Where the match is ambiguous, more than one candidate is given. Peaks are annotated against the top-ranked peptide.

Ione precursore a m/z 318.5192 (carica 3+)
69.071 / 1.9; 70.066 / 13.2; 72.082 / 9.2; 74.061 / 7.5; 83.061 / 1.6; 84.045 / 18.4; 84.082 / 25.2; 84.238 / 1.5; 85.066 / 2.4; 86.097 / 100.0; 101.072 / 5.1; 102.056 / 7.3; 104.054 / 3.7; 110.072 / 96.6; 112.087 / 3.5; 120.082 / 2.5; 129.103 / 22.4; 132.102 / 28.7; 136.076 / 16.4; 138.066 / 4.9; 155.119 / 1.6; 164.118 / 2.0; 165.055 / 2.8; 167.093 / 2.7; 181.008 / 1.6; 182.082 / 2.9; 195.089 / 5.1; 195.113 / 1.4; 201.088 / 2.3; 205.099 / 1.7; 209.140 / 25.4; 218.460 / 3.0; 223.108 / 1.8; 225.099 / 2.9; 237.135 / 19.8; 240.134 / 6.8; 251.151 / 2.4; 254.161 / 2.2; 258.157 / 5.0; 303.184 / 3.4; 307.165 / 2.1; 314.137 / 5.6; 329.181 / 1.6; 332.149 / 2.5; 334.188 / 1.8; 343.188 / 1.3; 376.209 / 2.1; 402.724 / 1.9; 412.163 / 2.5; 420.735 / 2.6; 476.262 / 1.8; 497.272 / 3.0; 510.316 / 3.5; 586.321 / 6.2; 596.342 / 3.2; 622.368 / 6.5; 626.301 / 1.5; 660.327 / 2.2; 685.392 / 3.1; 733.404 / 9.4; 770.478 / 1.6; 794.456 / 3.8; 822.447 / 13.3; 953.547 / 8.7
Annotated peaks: y1 132.102, b2 237.135, b5 622.368, b6²⁺ 376.209, b7 822.447, b4-H2O 476.262, b6-H2O 733.404, b7-H2O²⁺ 402.724, a2 209.140, a7 794.456, prec 953.547, internal EA 201.088, internal KEA 329.181, Imm-V 72.082, Imm-E-H2O 84.045, Imm-K-NH3 84.082, Imm-L/I 86.097, Imm-E 102.056, Imm-H 110.072
Candidate sequences:
#1 HVKEKEAL [probable, 90%]
PTMs: none
Molecular formula: C42H72N12O13
Error: +1.7 ppm
Intensity explained: 68%
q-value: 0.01
Protein: CAP-Gly domain-containing linker protein 2 (CLIP2, Q9UDT6)
Residues: 678-685
Order taken from the database: H1-V2, K3-K5

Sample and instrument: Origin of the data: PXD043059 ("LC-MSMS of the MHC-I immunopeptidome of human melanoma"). The origin of the sample is Homo sapiens. Sample conditions: extract: MHC class I immunoprecipitated peptides. The peptides under study were measured in the absence of a protease digestion step. Acquisition instrument: orbitrap.